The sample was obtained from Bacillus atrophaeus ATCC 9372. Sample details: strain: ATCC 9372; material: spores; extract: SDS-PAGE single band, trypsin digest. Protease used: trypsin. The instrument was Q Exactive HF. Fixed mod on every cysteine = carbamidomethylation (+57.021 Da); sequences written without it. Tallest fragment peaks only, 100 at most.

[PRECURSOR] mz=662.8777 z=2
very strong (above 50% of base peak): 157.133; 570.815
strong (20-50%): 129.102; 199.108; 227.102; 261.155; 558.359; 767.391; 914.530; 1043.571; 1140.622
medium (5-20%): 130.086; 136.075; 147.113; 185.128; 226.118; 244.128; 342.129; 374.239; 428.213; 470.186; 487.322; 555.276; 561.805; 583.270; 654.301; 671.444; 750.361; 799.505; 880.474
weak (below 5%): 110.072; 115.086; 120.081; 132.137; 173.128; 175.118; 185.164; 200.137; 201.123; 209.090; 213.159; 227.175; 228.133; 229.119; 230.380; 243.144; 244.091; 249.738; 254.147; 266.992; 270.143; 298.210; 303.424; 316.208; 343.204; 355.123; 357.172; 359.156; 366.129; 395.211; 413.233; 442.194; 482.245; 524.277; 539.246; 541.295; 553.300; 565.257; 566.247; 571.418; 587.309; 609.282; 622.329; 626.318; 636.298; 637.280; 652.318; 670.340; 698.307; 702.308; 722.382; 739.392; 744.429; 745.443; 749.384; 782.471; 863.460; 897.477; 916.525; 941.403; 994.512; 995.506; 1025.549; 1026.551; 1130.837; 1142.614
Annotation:
- y1-H2O, 129.102
- y1-NH3, 130.086
- y1, 147.113
- a2, 157.133
- b2, 185.128
- internal-PE-CO, 199.108
- internal-PE-H2O, 209.090
- internal-PE, 227.102
- internal-LI, 227.175
- internal-IN, 228.133
- y2-H2O, 243.144
- internal-DQ, 244.091
- y2-NH3, 244.128
- y2, 261.155
- internal-LAL, 298.210
- internal-PED, 342.129
- y3, 374.239
- internal-DQLA, 428.213
- internal-PEDQ, 470.186
- y4, 487.322
- y5, 558.359
- y10-H2O(2+), 561.805
- y10(2+), 570.815
- internal-PEDQL, 583.270
- b6-H2O, 636.298
- b6-NH3, 637.280
- y6, 671.444
- a7, 739.392
- b7-H2O, 749.384
- b7-NH3, 750.361
- b7, 767.391
- y7-NH3, 782.471
- y7, 799.505
- y8, 914.530
- y9-NH3, 1026.551
- y9, 1043.571
- y10, 1140.622
Best match: ALPEDQLALINK (very strong, 99%)
Modified residues: none | Calculated monoisotopic mass: 1323.7398 Da | Intensity explained: 79% | Cleavages seen: 10 of 11 | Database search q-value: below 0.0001 | Order not fixed by the main ion series: A1-L2